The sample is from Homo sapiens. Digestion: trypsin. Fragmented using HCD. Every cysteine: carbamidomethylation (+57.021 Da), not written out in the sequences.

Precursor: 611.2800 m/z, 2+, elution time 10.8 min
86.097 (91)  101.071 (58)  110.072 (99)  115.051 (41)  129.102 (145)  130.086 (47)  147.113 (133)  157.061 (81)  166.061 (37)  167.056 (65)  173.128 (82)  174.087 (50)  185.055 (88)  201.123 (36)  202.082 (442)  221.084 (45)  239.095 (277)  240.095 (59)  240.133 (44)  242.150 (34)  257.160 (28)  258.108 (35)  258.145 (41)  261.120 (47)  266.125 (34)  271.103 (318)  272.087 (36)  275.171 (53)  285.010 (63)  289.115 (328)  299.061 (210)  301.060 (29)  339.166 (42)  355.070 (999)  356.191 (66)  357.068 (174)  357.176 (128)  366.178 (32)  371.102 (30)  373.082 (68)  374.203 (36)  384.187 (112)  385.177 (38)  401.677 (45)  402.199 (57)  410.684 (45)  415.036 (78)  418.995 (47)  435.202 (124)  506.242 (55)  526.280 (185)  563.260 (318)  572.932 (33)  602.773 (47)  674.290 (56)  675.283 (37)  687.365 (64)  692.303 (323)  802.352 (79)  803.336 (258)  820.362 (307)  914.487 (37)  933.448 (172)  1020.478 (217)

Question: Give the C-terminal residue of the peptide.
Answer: Lysine [K].

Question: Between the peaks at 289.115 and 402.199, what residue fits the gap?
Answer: The interval measures 113.084 and matches leucine or isoleucine (L/I), residue mass 113.084.

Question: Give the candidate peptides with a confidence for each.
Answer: {"SNSLQEGACQK": "99%"}

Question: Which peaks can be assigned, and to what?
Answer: 86.10 (L/I immonium) | 101.07 (Q immonium) | 129.10 (y1-H2O) | 130.09 (y1-NH3) | 147.11 (y1) | 173.13 (internal SL-CO) | 174.09 (a2) | 185.06 (b2-NH3) | 201.12 (internal SL) | 202.08 (b2) | 242.15 (internal LQ) | 257.16 (y2-H2O) | 258.11 (internal QE) | 258.15 (y2-NH3) | 261.12 (a3) | 271.10 (b3-H2O) | 272.09 (b3-NH3) | 275.17 (y2) | 289.12 (b3) | 374.20 (a4) | 384.19 (b4-H2O) | 401.68 (y7-H2O 2+) | 402.20 (b4) | 410.68 (y7 2+) | 435.20 (y3) | 506.24 (y4) | 563.26 (y5) | 602.77 (parent-NH3 2+) | 674.29 (y6-H2O) | 692.30 (y6) | 802.35 (y7-H2O) | 803.34 (y7-NH3) | 820.36 (y7) | 933.45 (y8) | 1020.48 (y9)

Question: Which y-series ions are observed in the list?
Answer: y1, y2, y3, y4, y5, y6, y7, y8 and y9.

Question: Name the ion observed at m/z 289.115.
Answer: The m/z 289.115 peak is b3, meaning the first 3 residues (SNS), charge 1+.